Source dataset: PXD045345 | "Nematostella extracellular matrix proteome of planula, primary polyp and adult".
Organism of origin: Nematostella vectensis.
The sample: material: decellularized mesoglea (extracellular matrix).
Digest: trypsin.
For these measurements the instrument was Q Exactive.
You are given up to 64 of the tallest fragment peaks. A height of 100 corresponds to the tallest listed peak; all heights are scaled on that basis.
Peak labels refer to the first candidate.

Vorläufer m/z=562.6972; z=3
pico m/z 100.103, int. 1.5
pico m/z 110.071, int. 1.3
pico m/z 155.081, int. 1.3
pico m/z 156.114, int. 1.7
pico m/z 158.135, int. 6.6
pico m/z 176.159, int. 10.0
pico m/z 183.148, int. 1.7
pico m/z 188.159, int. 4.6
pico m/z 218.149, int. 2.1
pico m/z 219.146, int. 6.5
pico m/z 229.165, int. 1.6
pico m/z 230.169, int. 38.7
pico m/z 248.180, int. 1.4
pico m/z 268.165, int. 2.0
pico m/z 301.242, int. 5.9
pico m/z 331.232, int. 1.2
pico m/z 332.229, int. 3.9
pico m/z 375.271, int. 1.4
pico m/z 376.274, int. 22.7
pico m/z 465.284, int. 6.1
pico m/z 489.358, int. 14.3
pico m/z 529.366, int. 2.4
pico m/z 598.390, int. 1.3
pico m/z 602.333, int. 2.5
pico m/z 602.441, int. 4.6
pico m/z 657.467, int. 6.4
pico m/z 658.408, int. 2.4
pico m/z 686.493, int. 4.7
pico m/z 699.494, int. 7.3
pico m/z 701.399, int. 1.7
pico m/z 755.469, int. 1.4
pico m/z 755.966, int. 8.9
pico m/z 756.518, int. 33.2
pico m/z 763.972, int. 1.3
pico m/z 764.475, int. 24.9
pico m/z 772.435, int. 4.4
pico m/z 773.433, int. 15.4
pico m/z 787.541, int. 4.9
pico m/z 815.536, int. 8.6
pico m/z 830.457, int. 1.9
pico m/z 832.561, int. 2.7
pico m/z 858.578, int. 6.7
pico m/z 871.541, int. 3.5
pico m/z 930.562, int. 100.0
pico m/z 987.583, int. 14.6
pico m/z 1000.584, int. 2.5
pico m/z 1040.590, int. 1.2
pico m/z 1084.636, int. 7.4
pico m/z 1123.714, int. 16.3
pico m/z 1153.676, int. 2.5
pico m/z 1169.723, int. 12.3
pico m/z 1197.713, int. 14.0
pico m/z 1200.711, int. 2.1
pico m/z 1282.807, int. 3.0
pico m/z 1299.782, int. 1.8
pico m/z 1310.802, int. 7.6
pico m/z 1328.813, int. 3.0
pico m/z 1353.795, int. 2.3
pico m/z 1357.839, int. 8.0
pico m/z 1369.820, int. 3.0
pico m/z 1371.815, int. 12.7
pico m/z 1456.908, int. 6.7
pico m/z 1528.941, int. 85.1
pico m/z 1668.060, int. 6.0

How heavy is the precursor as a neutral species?
Neutral mass: 1685.070 Da; formula: (m/z − 1.00728) × 3.

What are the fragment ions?
376.274 → y_1
489.358 → y_2
602.441 → y_3
699.494 → y_4
756.518 → y_5
871.541 → y_6
1000.584 → y_7
1357.839 → y_8
686.493 → b_2
815.536 → b_3
930.562 → b_4
987.583 → b_5
1084.636 → b_6
1197.713 → b_7
1310.802 → b_8
301.242 → a_1
787.541 → a_3
1169.723 → a_7
1282.807 → a_8
155.081 → internal GP
268.165 → internal GPL
602.333 → internal K[TMT6plex]ED
230.169 → intact tag

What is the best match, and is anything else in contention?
{"[TMT6plex]-VK[TMT6plex]EDGPLLK[TMT6plex]": "very high"}